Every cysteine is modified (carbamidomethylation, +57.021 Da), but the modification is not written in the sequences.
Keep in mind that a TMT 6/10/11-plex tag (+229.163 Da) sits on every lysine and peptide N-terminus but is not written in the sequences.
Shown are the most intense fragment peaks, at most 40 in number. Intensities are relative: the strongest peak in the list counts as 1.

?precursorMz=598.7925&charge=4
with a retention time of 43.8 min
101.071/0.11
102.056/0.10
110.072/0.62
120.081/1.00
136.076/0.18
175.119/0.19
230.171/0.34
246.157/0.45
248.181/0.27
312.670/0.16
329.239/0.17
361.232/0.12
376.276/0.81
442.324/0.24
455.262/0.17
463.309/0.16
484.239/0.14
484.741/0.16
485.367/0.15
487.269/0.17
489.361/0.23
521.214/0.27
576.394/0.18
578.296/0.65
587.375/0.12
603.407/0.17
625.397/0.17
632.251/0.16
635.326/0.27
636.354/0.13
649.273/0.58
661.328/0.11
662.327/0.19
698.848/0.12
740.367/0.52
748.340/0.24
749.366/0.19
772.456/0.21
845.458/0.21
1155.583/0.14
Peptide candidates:
1. GPQLFHMDPSGTFVQCDAR - firm
Molecular formula: C101[13C]4H159N28[15N]O31S2
Precursor error: +4.4 ppm
Share of listed intensity explained: 57%
Protein's organism: Rattus norvegicus
Precursor neutral mass: 2391.141 Da
Stretches of unproven order: G1-F5, M7-D8, P9-G11, C16-D17
Ion assignments:
101.071 → immonium Q
110.072 → immonium H
120.081 → immonium F
175.119 → y1
230.171 → cleaved tag
246.157 → y2
455.262 → b6²⁺
521.214 → y4
578.296 → b8²⁺
632.251 → y5-NH3
649.273 → y5
661.328 → b10-H2O²⁺
698.848 → b11²⁺
740.367 → b12-H2O²⁺
748.340 → y6
749.366 → b12²⁺
772.456 → b5
1155.583 → b8

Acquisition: The biological material was derived from Rattus norvegicus. Sample conditions: material: adenohypophysis; multiplexed conditions: negative control and GnRH (gonadorelin) treated. Protein digestion was performed with trypsin. Which instrument and fragmentation? Q Exactive HF and HCD.